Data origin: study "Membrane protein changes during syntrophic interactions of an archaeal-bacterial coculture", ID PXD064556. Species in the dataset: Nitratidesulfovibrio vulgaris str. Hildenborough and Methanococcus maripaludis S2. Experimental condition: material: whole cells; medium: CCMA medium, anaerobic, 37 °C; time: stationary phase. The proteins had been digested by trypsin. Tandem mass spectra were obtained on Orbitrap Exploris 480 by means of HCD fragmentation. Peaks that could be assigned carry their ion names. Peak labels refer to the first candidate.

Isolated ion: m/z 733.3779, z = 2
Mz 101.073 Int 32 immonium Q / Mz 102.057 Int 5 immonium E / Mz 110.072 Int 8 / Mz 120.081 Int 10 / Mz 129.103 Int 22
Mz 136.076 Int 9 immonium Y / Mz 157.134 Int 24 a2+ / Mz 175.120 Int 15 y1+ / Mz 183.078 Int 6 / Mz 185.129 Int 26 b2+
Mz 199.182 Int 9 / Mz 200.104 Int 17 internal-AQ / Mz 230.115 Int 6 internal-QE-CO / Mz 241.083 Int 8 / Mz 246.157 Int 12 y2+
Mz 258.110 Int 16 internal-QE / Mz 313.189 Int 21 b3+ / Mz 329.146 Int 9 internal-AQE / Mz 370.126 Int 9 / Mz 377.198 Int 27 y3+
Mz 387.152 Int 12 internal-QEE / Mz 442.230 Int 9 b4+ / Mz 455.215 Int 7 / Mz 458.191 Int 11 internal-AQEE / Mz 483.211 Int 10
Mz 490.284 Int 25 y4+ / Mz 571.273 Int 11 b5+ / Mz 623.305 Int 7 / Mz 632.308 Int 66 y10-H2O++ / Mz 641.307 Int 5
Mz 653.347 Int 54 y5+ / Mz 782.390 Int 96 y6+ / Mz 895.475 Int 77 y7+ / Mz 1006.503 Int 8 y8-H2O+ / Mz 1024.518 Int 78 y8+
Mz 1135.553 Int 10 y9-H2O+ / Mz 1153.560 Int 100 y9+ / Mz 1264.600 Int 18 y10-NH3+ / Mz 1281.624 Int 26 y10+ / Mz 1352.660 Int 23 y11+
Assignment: IAQEEIEYLMAR
Probability correct: 99%
Competing matches: none found
Modifications: none
Elemental formula: C64H104N16O21S
Monoisotopic mass: 1464.7283 Da
Bond coverage: 11 of 11
Species: Nitratidesulfovibrio vulgaris